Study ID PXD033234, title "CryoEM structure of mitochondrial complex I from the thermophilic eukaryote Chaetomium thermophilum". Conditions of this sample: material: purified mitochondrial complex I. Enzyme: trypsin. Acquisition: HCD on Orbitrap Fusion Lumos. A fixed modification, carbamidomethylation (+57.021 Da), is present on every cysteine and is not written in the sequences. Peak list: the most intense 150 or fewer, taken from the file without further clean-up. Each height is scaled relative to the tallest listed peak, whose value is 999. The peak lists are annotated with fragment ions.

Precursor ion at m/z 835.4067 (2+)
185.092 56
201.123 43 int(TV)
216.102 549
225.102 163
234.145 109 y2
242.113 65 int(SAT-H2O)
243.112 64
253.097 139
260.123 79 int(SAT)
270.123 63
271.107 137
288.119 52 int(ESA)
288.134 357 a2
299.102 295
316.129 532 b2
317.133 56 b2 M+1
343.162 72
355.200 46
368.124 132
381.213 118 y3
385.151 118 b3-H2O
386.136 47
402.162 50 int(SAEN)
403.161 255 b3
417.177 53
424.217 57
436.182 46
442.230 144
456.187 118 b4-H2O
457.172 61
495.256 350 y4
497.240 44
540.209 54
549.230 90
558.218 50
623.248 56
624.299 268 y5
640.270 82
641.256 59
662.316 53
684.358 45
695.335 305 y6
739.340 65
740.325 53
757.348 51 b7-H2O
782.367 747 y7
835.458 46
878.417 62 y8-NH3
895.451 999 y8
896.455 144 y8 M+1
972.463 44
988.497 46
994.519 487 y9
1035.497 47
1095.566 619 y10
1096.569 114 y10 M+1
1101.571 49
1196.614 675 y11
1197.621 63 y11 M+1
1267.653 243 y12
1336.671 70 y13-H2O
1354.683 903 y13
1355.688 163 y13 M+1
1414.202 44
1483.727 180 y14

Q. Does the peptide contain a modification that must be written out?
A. Nope.

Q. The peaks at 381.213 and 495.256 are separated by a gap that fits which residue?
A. A residue mass of 114.043, that of asparagine (N), matches the observed gap of 114.043.

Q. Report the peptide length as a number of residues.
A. Peptide length = 15 residues.

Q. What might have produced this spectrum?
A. WESATTVLSAENFSK
Confidence: 99%

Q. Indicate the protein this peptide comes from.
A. ER membrane protein complex subunit 10 (CTHT_0013520, G0S1G5, Chaetomium thermophilum), residues 131 to 145.

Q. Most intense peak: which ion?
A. Identity of m/z 895.451: y8 - the last 8 residues (LSAENFSK), charge 1+.

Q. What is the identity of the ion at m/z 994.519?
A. The signal at m/z 994.519 is annotated y9: the last 9 residues (VLSAENFSK), charge 1+.